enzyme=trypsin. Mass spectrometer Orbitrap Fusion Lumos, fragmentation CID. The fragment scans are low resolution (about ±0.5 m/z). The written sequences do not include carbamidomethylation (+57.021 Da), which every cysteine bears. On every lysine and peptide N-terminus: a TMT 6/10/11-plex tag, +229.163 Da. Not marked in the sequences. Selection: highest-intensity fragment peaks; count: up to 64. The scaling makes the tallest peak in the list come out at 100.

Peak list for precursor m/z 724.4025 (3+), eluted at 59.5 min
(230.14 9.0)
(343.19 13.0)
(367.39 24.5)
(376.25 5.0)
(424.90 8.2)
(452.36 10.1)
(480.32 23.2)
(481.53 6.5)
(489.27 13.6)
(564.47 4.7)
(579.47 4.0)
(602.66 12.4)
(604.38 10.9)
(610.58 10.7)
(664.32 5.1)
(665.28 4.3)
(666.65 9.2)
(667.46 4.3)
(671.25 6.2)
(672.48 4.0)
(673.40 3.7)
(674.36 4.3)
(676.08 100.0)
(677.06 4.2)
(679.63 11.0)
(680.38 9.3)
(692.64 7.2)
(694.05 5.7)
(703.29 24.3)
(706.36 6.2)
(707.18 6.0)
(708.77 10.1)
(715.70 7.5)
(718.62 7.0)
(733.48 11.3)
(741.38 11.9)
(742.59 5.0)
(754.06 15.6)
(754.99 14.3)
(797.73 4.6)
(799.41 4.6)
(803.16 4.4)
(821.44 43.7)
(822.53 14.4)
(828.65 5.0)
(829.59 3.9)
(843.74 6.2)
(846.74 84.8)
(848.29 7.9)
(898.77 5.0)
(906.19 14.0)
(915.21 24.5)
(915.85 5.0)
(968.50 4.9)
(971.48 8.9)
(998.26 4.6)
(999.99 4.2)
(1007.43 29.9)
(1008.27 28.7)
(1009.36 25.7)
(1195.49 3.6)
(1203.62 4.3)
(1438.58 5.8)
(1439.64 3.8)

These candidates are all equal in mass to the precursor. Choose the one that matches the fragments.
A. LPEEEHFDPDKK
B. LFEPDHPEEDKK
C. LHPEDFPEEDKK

C; LHPEDFPEEDKK. Ion matches (b and y): 11 for A, 14 for B and 19 for C.

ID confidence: very strong, 99%
Peak annotations: y1 376.25, y2^2+ 367.39, y3^2+ 424.90, y6 1203.62, y6^2+ 602.66, y7^2+ 676.08, y10^2+ 846.74, y11^2+ 915.21, y11^3+ 610.58, b1 343.19, b2 480.32, b4 706.36, b5 821.44, b6 968.50, b10 1438.58, b11^2+ 898.77, y11-H2O^2+ 906.19, a2 452.36, y4^2+ or y8^3+ 489.27, y2 or y8^2+ 733.48, parent-H2O^3+ 718.62, b5 13C 822.53, b10 13C 1439.64